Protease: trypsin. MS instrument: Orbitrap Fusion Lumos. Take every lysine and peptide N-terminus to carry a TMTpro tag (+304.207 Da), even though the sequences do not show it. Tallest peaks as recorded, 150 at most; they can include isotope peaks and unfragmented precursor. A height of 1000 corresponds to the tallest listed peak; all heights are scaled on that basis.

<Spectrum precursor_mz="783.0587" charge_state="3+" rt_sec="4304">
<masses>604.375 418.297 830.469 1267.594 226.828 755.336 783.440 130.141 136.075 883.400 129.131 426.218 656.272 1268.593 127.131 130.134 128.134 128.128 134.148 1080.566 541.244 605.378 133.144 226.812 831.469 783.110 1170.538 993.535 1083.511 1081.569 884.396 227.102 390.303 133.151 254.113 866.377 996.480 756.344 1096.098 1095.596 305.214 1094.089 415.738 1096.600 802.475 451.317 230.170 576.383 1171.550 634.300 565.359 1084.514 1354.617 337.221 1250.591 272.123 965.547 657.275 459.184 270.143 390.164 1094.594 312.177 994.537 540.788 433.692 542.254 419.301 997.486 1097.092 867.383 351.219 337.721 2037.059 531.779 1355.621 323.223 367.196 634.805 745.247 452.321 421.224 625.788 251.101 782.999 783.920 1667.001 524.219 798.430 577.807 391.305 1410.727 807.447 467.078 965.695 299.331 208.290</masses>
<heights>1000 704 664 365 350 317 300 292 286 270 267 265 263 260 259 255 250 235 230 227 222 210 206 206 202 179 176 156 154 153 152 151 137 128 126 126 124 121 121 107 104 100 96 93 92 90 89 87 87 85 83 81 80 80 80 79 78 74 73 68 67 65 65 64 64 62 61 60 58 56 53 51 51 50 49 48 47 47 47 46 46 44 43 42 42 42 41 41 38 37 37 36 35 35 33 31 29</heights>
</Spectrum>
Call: IWPEYSPSSLQVDDNHR
Estimated probability: 99%
Other contenders: none found
Modified residues: only the fixed ones | Molecular formula: C98[13C]7H156N26[15N]2O33 | Theoretical neutral mass: 2346.1565 Da | Precursor mass error: -1.0 ppm | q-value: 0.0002 | Order not shown by the fragments: P3-E4, H16-R17
Ion assignments: y2 (312.18); y3 (426.22); y4 (541.24); y5 (656.27); y6 (755.34); y7 (883.40); y8 (996.48); y9 (1083.51); y9²⁺ (542.25); y10 (1170.54); y11 (1267.59); y11²⁺ (634.30); y12 (1354.62); b1 (418.30); b2 (604.38); b4 (830.47); b5 (993.54); b6 (1080.57); y4-NH3 (524.22); y7-NH3 (866.38); y7-NH3²⁺ (433.69); y11-NH3²⁺ (625.79); a1 (390.30); a2 (576.38); a4 (802.48); internal PE (227.10); internal YS (251.10); internal SPS-H2O (254.11); internal SPS (272.12); internal PEY (390.16); imm. Y (136.08); whole tag (305.21); reporter (127.13); reporter (128.13); reporter (128.13); reporter (129.13); reporter (130.13); reporter (130.14); reporter (133.14); reporter (133.15); reporter (134.15); a1 isotope (391.31); b1 isotope (419.30); b2 isotope (605.38); y11²⁺ isotope (634.81); y5 isotope (657.28); y6 isotope (756.34); b4 isotope (831.47); y7-NH3 isotope (867.38); y7 isotope (884.40); b5 isotope (994.54); y8 isotope (997.49); b6 isotope (1081.57); y9 isotope (1084.51); y10 isotope (1171.55); y11 isotope (1268.59); y12 isotope (1355.62)